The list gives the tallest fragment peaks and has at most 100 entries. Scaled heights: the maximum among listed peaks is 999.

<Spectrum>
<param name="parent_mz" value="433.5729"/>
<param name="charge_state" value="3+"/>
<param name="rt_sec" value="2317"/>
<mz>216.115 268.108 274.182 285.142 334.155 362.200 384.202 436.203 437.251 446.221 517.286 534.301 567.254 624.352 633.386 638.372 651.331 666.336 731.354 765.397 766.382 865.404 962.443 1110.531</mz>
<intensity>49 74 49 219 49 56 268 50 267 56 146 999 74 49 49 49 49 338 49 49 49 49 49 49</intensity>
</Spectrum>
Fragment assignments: 274.182 -> y2; 437.251 -> y3; 534.301 -> y4; 384.202 -> b3; 666.336 -> b6; 765.397 -> b7; 517.286 -> y4-17
Interpretation: FHVPANVPYVR - near certain
PTMs: none
Molecular formula: C62H91N17O14
Error: +2.9 ppm
Cleavages seen: 5 of 10
Source protein: Angiotensin-converting enzyme (Ace, P09470)
Residues: 1122-1132
Organism: Mus musculus
Measured neutral mass: 1297.697 Da
Order not fixed by the main ion series: F1-V3, P4-N6, V10-R11

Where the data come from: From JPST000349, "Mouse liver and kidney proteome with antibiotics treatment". The sample was taken from Mus musculus. The proteins underwent trypsin digestion. Analysis was carried out on TripleTOF 5600.